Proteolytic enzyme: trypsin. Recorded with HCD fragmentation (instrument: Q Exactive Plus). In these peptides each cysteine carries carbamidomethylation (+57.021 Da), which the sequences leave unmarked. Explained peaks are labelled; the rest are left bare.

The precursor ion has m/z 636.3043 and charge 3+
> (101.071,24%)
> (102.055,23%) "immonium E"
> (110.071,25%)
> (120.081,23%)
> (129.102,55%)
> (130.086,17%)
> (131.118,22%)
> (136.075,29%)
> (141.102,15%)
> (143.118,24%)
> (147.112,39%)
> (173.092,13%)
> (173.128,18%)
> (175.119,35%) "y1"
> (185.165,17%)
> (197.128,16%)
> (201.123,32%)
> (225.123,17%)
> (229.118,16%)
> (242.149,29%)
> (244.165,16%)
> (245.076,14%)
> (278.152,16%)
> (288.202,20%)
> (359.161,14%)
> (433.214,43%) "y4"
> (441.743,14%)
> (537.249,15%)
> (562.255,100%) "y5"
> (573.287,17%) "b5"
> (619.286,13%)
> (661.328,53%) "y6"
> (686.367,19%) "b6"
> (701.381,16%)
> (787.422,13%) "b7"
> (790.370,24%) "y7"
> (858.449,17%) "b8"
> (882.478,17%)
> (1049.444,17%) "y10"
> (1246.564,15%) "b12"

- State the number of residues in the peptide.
  Its length is 18 residues.

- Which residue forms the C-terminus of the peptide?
  The residue is arginine (R).

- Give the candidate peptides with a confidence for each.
  KSLEDITAGSDEVESNGR, 0.99